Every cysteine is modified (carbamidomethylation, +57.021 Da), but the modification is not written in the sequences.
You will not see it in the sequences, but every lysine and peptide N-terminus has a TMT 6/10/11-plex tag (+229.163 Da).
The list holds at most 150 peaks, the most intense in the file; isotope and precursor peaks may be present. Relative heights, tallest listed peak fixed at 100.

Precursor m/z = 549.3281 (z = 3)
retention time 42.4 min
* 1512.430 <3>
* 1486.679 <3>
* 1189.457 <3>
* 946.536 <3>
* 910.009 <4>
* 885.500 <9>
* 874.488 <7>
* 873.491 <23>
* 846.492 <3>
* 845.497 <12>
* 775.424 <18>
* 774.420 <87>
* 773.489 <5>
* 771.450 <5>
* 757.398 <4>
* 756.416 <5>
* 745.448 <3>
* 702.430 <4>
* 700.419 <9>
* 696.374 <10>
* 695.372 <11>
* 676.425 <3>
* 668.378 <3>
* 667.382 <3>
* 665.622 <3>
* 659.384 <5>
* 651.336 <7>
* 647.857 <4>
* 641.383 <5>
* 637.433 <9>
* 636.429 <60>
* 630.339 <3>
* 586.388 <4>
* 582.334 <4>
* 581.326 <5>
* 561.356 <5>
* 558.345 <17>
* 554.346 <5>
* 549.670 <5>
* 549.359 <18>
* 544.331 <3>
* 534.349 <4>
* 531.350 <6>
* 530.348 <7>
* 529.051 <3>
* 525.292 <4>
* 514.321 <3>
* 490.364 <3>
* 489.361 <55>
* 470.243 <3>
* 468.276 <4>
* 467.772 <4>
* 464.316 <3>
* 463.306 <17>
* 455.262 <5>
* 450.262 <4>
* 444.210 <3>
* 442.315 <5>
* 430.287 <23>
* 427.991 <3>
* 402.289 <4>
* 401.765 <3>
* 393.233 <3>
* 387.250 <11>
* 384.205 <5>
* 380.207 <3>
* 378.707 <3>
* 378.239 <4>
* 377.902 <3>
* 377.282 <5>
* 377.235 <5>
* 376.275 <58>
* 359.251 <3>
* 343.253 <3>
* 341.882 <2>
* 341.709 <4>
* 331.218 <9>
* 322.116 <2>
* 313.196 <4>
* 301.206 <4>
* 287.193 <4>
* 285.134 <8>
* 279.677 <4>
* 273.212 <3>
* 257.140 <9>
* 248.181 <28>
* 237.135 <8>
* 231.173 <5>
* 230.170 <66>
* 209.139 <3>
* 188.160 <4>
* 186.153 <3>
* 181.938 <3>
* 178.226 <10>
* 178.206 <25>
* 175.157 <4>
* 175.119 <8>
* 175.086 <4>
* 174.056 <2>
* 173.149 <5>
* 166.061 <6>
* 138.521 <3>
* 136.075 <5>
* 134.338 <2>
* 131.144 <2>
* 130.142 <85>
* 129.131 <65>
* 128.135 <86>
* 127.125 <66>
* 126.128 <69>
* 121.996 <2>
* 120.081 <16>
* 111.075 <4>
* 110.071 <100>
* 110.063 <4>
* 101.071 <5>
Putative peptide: TVQTDVHFLK
Estimated probability: 99%
Close rivals: none found
Mods: only the fixed ones | Theoretical neutral mass: 1644.9605 Da | Matched intensity: 73% | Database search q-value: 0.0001
Fragment annotation:
101.071: Q immonium
110.071: H immonium
111.075: H immonium 13C
120.081: F immonium
126.128: tag reporter
127.125: tag reporter
128.135: tag reporter
129.131: tag reporter
130.142: tag reporter
131.144: tag reporter
209.139: int. VH-CO
230.170: whole tag
231.173: whole tag 13C
237.135: int. VH
257.140: int. HF-CO
285.134: int. HF
331.218: b1
359.251: y1-NH3
376.275: y1
377.282: y1 13C
384.205: int. VHF
387.250: y4++
402.289: a2
430.287: b2
444.210: int. VQTD
489.361: y2
490.364: y2 13C
530.348: a3
558.345: b3
636.429: y3
637.433: y3 13C
641.383: b4-H2O
756.416: b5-H2O
757.398: b5-NH3
773.489: y4
774.420: b5
775.424: b5 13C
845.497: a6
873.491: b6
874.488: b6 13C

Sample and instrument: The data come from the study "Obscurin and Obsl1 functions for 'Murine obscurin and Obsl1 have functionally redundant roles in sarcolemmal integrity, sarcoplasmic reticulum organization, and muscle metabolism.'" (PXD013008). Organism of origin: Mus musculus. Sample conditions: run type: fraction series; material: soleus muscle. The peptides result from digestion with trypsin. Instrument = LTQ Orbitrap Elite; fragmentation = HCD.